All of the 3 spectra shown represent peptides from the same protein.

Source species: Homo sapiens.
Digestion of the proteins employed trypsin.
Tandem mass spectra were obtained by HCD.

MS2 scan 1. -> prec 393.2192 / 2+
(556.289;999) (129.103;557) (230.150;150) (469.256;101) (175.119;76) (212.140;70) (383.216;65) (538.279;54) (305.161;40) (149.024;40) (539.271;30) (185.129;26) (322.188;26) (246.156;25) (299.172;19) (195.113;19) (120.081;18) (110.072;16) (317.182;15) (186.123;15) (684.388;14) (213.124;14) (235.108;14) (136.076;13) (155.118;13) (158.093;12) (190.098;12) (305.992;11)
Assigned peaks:
| m/z | ion |
|---|---|
| 175.119 | y1 |
| 322.188 | y2 |
| 469.256 | y3 |
| 556.289 | y4 |
| 684.388 | y5 |
| 230.150 | b2 |
| 317.182 | b3 |
| 158.093 | y1-NH3 |
| 305.161 | y2-NH3 |
| 538.279 | y4-H2O |
| 212.140 | b2-H2O |
| 213.124 | b2-NH3 |
| 299.172 | b3-H2O |
| 235.108 | int. SF |
| 120.081 | Imm-F |
Shortlist:
1. TKSFFR [99%]

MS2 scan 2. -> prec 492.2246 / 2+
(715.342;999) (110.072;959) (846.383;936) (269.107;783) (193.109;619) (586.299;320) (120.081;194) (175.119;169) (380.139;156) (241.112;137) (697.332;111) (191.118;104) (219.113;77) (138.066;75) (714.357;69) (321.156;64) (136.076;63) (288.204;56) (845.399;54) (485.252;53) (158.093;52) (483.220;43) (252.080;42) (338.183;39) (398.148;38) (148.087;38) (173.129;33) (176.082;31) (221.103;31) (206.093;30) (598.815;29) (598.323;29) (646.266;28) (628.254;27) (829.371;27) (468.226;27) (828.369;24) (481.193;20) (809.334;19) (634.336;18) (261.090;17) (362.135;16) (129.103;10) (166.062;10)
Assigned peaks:
| m/z | ion |
|---|---|
| 175.119 | y1 |
| 338.183 | y2 |
| 485.252 | y3 |
| 586.299 | y4 |
| 715.342 | y5 |
| 846.383 | y6 |
| 269.107 | b2 |
| 398.148 | b3 |
| 646.266 | b5 |
| 809.334 | b6 |
| 158.093 | y1-NH3 |
| 321.156 | y2-NH3 |
| 468.226 | y3-NH3 |
| 697.332 | y5-H2O |
| 828.369 | y6-H2O |
| 380.139 | b3-H2O |
| 628.254 | b5-H2O |
| 241.112 | a2 |
| 483.220 | p-H2O 2+ |
| 261.090 | int. MQ[Deamidated] |
| 110.072 | Imm-H |
| 120.081 | Imm-F |
| 136.076 | Imm-Y |
Shortlist:
1. HMQ[Deamidated]TFYR [99%]

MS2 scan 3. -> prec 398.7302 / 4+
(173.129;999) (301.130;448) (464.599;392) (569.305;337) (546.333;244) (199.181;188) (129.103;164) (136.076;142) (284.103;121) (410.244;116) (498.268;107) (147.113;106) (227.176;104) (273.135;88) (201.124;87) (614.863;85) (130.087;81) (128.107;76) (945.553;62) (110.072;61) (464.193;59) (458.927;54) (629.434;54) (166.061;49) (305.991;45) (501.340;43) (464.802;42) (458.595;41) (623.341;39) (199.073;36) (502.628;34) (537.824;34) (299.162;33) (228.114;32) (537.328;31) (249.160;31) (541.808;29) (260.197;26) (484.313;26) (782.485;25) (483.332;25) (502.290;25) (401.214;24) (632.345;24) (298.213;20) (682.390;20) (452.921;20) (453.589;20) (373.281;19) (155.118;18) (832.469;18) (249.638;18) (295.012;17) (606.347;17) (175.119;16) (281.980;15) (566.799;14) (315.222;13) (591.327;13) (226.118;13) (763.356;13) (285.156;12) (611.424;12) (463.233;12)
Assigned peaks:
| m/z | ion |
|---|---|
| 147.113 | y1 |
| 260.197 | y2 |
| 373.281 | y3 |
| 501.340 | y4 |
| 629.434 | y5 |
| 315.222 | y5 2+ |
| 464.802 | y8 2+ |
| 546.333 | y9 2+ |
| 614.863 | y10 2+ |
| 410.244 | y10 3+ |
| 464.599 | y11 3+ |
| 502.290 | y12 3+ |
| 201.124 | b2 |
| 129.103 | y1-H2O |
| 130.087 | y1-NH3 |
| 483.332 | y4-H2O |
| 484.313 | y4-NH3 |
| 537.824 | y9-NH3 2+ |
| 606.347 | y10-NH3 2+ |
| 173.129 | a2 |
| 199.181 | int. LL-CO |
| 227.176 | int. LL |
| 273.135 | int. YH-CO |
| 301.130 | int. YH |
| 463.233 | int. YGNK |
| 464.193 | int. YHY |
| 110.072 | Imm-H |
| 136.076 | Imm-Y |
| 502.628 | y12 3+ isotope |
Shortlist:
1. SIYHYGNKKQLLK [99%]

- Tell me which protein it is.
  Lariat debranching enzyme (DBR1, Q9UK59).

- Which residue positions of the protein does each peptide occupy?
  HMQTFYR (60-66), SIYHYGNKKQLLK (179-191), TKSFFR (192-197).

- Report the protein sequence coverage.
  Covered: 26 of 544 residues = 5%.